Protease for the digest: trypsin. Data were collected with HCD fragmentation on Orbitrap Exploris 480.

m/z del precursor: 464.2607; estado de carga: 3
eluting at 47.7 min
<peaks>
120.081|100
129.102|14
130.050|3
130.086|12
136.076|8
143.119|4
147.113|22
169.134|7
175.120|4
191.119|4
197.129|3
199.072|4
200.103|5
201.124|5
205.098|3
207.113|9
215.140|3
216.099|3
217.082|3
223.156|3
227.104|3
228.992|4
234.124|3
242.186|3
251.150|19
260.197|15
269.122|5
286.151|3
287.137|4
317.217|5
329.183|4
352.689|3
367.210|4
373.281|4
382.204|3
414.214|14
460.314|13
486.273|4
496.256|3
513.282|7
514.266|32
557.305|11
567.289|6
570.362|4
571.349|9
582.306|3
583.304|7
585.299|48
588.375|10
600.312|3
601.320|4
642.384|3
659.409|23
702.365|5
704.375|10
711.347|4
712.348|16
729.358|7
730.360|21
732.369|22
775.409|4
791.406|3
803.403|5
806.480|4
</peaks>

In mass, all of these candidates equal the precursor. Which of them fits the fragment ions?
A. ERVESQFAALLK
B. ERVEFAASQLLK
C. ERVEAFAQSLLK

C - ERVEAFAQSLLK. The b and y ions that match come to 6 for A, 9 for B and 12 for C.

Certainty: very high
Identified fragments: imm(F) 120.081; y1-H2O 129.102; y1-NH3 130.086; y1 147.113; int AQ 200.103; int SL 201.124; int QS 216.099; y2-H2O 242.186; y2 260.197; b2-NH3 269.122; b2 286.151; int AQS 287.137; int QSL 329.183; b3-H2O 367.210; y3 373.281; y4 460.314; b4-H2O 496.256; b4 514.266; a5 557.305; b5-H2O 567.289; y5-H2O 570.362; y5-NH3 571.349; b5 585.299; y5 588.375; y6-NH3 642.384; y6 659.409; a6 704.375; b6 732.369; a7 775.409; b7 803.403; y7 806.480